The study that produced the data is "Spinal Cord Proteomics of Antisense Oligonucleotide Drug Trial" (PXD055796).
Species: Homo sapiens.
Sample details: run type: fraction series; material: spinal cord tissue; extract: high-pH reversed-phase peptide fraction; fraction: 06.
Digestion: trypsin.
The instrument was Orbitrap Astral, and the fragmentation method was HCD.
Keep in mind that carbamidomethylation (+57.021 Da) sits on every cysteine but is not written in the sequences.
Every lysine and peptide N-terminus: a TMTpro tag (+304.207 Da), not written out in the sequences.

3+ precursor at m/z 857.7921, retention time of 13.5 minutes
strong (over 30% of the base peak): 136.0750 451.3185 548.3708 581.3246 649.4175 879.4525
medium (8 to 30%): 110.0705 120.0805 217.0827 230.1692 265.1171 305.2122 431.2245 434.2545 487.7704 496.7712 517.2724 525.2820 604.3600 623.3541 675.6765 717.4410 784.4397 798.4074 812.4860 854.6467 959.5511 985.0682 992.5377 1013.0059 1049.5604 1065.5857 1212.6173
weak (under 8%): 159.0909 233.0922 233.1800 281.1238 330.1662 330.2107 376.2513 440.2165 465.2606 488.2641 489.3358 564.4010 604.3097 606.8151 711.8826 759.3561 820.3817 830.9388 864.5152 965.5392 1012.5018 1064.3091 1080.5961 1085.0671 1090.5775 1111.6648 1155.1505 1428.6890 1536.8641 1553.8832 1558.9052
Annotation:
y1+ +K: 451.3185
y2+ +P: 548.3708
y3+ +T: 649.4175
y4+ +Y: 812.4860
y5+ +F: 959.5511
b1+ +E: 434.2545
b2+ +F: 581.3246
b5+ +PSN: 879.4525
b6+ +L: 992.5377
b7+ +G: 1049.5604
b8+ +Y: 1212.6173
b10+ +SE: 1428.6890
int(SE): 217.0827
int(YT): 265.1171
int(SEL): 330.1662
imm. F: 120.0805
imm. Y: 136.0750
intact tag: 305.2122
Top hit: EFPSNLGYSELAFYTPK
Confidence: high
Chemical formula: C109[13C]14H181N21[15N]4O34 | Bond coverage: 12 of 16 | Protein match: Vacuolar protein sorting-associated protein 18 homolog (VPS18, Q9P253) | Measured neutral mass: 2570.354 Da | Order not shown by the fragments: P3-N5, S9-E10, L11-A12
Probable co-eluting peptide: AIDLFTDAIK (2+), giving b2+ 489.3358, y2+ 564.4010, b3+ 604.3600, b4+ 717.4410, b5+ 864.5152, y7+ 1111.6648